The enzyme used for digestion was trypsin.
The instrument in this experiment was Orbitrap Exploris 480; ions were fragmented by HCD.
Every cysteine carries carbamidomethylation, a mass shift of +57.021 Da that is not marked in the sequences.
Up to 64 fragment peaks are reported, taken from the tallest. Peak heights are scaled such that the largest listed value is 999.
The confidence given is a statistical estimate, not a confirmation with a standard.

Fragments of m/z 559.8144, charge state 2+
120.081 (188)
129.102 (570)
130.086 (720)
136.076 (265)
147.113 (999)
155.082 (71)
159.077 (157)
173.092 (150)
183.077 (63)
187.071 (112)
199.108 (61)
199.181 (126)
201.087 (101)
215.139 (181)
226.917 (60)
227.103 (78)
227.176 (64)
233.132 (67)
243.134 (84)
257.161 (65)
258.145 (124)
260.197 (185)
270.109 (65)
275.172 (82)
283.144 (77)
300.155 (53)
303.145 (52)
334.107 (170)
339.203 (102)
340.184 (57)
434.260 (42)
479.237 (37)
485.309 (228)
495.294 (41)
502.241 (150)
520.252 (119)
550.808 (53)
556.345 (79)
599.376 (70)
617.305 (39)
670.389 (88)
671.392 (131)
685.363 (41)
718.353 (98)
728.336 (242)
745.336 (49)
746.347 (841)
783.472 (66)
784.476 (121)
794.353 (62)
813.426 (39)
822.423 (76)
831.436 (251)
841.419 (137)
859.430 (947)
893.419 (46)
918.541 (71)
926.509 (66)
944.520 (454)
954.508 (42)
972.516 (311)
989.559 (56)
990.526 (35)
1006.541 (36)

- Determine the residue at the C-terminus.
  K = lysine.

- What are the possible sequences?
  EAYRPELIK
Posterior probability: 0.99

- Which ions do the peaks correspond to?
  y1 147.113; y2 260.197; y5 599.376; y7 918.541; y8++ 495.294; b2 201.087; b4 520.252; b5 617.305; b6 746.347; b7 859.430; b8 972.516; y1-H2O 129.102; y1-NH3 130.086; b2-H2O 183.077; b4-H2O 502.241; b6-H2O 728.336; b7-H2O 841.419; b8-H2O 954.508; a2 173.092; a6 718.353; a7 831.436; a8 944.520; precursor-H2O++ 550.808; internal PE-CO 199.108; internal LI-CO 199.181; internal EL-CO 215.139; internal PE 227.103; internal LI 227.176; internal EL 243.134; internal PEL 340.184; imm Y 136.076

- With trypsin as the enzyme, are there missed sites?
  Missed sites: 0.